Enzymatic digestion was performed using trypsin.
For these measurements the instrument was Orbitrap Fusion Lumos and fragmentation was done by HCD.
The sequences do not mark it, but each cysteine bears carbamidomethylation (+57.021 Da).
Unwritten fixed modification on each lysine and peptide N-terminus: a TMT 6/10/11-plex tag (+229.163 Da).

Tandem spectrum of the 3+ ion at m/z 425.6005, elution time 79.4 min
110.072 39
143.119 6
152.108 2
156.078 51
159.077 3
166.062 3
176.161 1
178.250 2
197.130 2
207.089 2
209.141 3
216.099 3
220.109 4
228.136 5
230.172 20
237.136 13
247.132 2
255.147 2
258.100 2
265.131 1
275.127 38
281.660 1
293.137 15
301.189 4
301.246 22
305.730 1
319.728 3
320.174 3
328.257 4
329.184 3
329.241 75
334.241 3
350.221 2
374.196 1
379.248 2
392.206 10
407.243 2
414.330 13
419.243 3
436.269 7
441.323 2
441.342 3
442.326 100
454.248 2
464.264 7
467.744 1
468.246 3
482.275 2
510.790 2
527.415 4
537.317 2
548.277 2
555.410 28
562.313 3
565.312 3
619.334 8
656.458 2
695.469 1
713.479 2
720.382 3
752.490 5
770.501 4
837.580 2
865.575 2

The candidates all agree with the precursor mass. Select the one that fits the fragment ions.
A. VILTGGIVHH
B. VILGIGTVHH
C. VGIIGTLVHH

The answer is A. Tally of matched b and y ions: 13 for A, 8 for B and 5 for C.

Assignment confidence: confident
Peak labels:
442.326: b2
329.241: b1
156.078: y1
110.072: imm. H
275.127: y2-H2O
555.410: b3
301.246: a1
230.172: cleaved tag
293.137: y2
237.136: internal VH
414.330: a2
392.206: y3
619.334: y6
752.490: b6-H2O
228.136: internal GGI
527.415: a3
770.501: b6
209.141: internal VH-CO
216.099: internal TGG
562.313: y5
159.077: internal TG
329.184: internal LTGG
720.382: y7
350.221: internal IVH
713.479: b5
407.243: internal GIVH
656.458: b4
865.575: b7-H2O
374.196: y3-H2O
281.660: y5 2+
695.469: b5-H2O